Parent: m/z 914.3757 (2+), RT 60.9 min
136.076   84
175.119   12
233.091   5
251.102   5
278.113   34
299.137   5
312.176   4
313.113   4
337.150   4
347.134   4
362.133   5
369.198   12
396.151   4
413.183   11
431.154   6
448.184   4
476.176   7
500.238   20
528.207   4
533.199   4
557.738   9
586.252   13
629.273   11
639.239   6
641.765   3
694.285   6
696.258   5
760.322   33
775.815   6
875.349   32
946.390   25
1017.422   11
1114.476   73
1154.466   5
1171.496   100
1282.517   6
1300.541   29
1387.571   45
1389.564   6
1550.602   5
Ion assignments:
ion	m/z
imm Y	136.076
y1	175.119
internal YS-H2O	233.091
internal YS	251.102
b3	278.113
y2	312.176
y3	369.198
y4	500.238
b5	528.207
y10^2	557.738
y11^2	586.252
b6-H2O	639.239
y12-H2O^2	641.765
y13^2	694.285
b7-H2O	696.258
y6	760.322
y14^2	775.815
y7	875.349
y8	946.390
y9	1017.422
y10	1114.476
y11-NH3	1154.466
y11	1171.496
y12-H2O	1282.517
y12	1300.541
y13	1387.571
Candidate peptides:
- GGYYSEGPAADMEMGHR	very strong, 99%
Cleavages seen: 13 of 16 | Taxon: Bacillus atrophaeus | Neutral mass: 1826.737 Da | Residues whose order the peaks leave open: G1-Y3, M12-E13

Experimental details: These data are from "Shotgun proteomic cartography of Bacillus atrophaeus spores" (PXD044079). Taxon: Bacillus atrophaeus ATCC 9372. Sample details: strain: ATCC 9372; material: spores; extract: SDS-PAGE single band, trypsin digest. Protease for the digest: trypsin. The data come from Q Exactive HF.